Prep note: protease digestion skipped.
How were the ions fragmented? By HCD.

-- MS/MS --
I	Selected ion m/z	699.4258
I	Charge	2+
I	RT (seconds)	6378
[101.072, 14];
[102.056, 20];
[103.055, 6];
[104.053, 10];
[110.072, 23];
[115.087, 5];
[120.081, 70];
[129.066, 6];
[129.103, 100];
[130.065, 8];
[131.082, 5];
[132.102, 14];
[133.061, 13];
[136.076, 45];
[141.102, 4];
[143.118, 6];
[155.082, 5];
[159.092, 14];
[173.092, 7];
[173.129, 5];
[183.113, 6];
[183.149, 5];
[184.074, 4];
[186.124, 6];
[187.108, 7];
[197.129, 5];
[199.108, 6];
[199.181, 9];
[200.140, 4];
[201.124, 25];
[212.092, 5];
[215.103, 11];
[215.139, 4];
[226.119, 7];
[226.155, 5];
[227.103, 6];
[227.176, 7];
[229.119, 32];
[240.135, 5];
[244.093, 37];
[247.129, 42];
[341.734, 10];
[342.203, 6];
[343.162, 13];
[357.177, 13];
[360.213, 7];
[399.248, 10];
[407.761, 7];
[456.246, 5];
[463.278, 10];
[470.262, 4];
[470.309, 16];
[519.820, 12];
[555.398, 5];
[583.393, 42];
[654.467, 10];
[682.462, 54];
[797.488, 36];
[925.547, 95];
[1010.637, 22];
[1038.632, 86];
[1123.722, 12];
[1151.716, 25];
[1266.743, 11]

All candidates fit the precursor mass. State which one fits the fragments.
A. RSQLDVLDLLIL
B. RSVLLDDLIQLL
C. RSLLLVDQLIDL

C.

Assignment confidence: very high
What each peak is: {"Q immonium": 101.072, "y1": 132.102, "int(SL-CO)": 173.129, "int(SL-H2O)": 183.113, "int(VD-CO)": 187.108, "int(LL-CO)": 199.181, "int(SL)": 201.124, "int(VD)": 215.103, "int(LL)": 227.176, "y2-H2O": 229.119, "int(DQ)": 244.093, "y2": 247.129, "b6²⁺": 341.734, "y3-H2O": 342.203, "int(VDQ)": 343.162, "int(DQL)": 357.177, "y3": 360.213, "b7²⁺": 399.248, "int(LVDQ)": 456.246, "b8²⁺": 463.278, "int(DQLI)": 470.262, "b4": 470.309, "b9²⁺": 519.820, "a5": 555.398, "b5": 583.393, "a6": 654.467, "b6": 682.462, "b7": 797.488, "b8": 925.547, "a9": 1010.637, "b9": 1038.632, "a10": 1123.722, "b10": 1151.716, "b11": 1266.743}